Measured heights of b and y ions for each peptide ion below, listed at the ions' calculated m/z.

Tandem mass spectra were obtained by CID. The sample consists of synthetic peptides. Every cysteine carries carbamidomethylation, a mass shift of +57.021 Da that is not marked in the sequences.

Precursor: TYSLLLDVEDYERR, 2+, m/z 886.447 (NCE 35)
265.118 (4) [b2+] 331.220 (18) [y2+] 352.150 (5) [b3+] 460.263 (2) [y3+] 465.234 (5) [b4+] 483.736 (39) [y7++] 541.249 (7) [y8++] 578.318 (10) [b5+] 597.791 (7) [y9++] 623.326 (100) [y4+]
654.333 (8) [y10++] 691.403 (7) [b6+] 710.875 (6) [y11++] 738.353 (30) [y5+] 754.391 (16) [y12++] 799.391 (2) [b13++] 806.429 (17) [b7+] 835.923 (7) [y13++] 867.396 (7) [y6+] 905.498 (8) [b8+]
966.464 (80) [y7+] 1034.540 (4) [b9+] 1081.491 (11) [y8+] 1149.567 (13) [b10+] 1194.575 (10) [y9+] 1307.659 (2) [y10+] 1312.631 (2) [b11+] 1441.673 (3) [b12+] 1507.775 (1) [y12+] 1597.774 (18) [b13+]

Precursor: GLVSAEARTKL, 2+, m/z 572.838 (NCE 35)
171.113 (5) [b2+] 260.197 (6) [y2+] 270.181 (17) [b3+] 294.695 (2) [y5++] 357.213 (11) [b4+] 359.216 (3) [y6++] 361.245 (8) [y3+] 394.735 (8) [y7++] 428.250 (6) [b5+] 438.251 (65) [y8++]
443.243 (3) [b9++] 487.785 (100) [y9++] 507.291 (13) [b10++] 517.346 (14) [y4+] 544.327 (7) [y10++] 557.293 (10) [b6+] 588.383 (39) [y5+] 628.330 (4) [b7+] 717.425 (52) [y6+] 784.431 (25) [b8+]
788.462 (45) [y7+] 875.495 (96) [y8+] 885.479 (22) [b9+] 974.563 (16) [y9+] 1013.574 (4) [b10+]

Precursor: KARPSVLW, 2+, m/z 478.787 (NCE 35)
205.097 (53) [y1+] 318.181 (20) [y2+] 320.200 (4) [b6++] 356.240 (16) [b3+] 376.742 (82) [b7++] 379.221 (2) [y6++] 414.740 (4) [y7++] 453.293 (4) [b4+] 601.334 (13) [y5+] 639.394 (29) [b6+]
752.478 (100) [b7+] 757.436 (4) [y6+] 828.473 (16) [y7+]

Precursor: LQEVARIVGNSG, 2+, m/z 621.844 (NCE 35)
242.150 (13) [b2+] 277.114 (4) [y3+] 334.136 (11) [y4+] 371.193 (10) [b3+] 405.745 (1) [b7++] 433.204 (17) [y5+] 436.751 (1) [y9++] 455.279 (4) [b8++] 470.261 (9) [b4+] 501.272 (7) [y10++]
540.812 (24) [b10++] 541.298 (15) [b5+] 546.288 (12) [y6+] 565.302 (6) [y11++] 584.328 (83) [b11++] 697.399 (10) [b6+] 702.389 (11) [y7+] 773.426 (18) [y8+] 810.483 (29) [b7+] 872.495 (12) [y9+]
909.552 (100) [b8+] 966.573 (13) [b9+] 1001.537 (33) [y10+] 1080.616 (3) [b10+]